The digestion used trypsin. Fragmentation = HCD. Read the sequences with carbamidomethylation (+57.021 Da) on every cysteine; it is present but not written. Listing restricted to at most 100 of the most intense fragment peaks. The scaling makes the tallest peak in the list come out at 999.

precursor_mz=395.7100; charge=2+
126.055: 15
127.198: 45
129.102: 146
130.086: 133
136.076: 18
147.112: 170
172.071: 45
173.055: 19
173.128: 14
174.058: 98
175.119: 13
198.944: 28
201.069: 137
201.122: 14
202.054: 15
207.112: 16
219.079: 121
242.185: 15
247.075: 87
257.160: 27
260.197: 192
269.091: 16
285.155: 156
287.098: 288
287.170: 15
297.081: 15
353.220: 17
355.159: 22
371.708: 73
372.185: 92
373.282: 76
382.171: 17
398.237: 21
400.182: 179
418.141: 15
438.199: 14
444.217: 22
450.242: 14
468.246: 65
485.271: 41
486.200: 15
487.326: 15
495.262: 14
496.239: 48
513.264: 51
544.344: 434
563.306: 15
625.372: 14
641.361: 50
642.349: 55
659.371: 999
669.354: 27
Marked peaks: y1-H2O at 129.102; y1-NH3 at 130.086; y1 at 147.112; int GN at 172.071; int DG at 173.055; a2 at 219.079; y2-H2O at 242.185; b2 at 247.075; y2 at 260.197; int GNL at 285.155; int DGN at 287.098; y3 at 373.282; int GNLL at 398.237; int DGNL at 400.182; b4 at 418.141; y4 at 487.326; y5 at 544.344; y6-H2O at 641.361; y6-NH3 at 642.349; y6 at 659.371
Possible peptides: {"MDGNLLK": "firm"}
Mods: none | Monoisotopic mass: 789.4055 Da | Share of listed intensity explained: 75% | Bonds covered: 6 of 6 | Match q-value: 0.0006 | Precursor neutral mass: 789.405 Da | Order taken from the database: none